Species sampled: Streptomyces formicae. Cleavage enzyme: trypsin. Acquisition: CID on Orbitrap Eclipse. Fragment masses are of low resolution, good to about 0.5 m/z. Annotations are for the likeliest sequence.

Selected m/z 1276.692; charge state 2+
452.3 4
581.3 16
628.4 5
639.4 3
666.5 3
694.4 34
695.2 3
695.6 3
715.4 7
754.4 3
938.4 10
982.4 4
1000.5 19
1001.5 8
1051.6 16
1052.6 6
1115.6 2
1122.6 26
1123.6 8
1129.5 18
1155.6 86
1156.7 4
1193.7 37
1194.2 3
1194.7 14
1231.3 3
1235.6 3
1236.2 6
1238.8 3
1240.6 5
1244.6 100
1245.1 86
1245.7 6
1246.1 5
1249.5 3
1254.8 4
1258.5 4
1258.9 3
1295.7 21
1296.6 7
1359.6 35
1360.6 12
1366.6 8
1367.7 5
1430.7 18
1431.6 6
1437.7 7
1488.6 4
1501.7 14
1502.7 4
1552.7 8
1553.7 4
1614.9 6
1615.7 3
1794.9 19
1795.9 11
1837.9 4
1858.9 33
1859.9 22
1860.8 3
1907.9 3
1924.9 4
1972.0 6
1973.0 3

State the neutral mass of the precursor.
The calculation (m/z − 1.00728) × 2 returns 2551.369 Da.

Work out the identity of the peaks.
1244.6 is y12-H2O; 1193.7 is b8; 1359.6 is y13; 694.4 is b3; 1858.9 is y18; 1122.6 is b7; 1859.9 is y18 isotope; 1000.5 is y10; 1430.7 is y14; 1051.6 is b6; 581.3 is b2; 1501.7 is y15; 1360.6 is y13 isotope; 938.4 is b5; 1123.6 is b7 isotope; 1552.7 is b11; 1001.5 is y10 isotope; 715.4 is y7; 1437.7 is b10; 1972.0 is y19; 1052.6 is b6 isotope; 1431.6 is y14 isotope; 1614.9 is y16; 628.4 is y6; 1502.7 is y15 isotope; 982.4 is y10-H2O; 1553.7 is b11 isotope; 452.3 is b1; 1924.9 is b15; 1837.9 is b14; 1615.7 is y16 isotope; 666.5 is a3; 1973.0 is y19 isotope; 1115.6 is y11

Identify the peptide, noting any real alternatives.
  (+304.21)-FELPFLAAPM(+15.99)DSVVSPATAIR [0.99]

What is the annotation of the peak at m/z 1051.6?
It is b6 at m/z 1051.6: the first 6 residues (FELPFL), charge 1+.

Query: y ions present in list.
y6, y7, y10, y11, y13, y14, y15, y16, y18 and y19.

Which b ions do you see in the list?
b1, b2, b3, b5, b6, b7, b8, b10, b11, b14 and b15.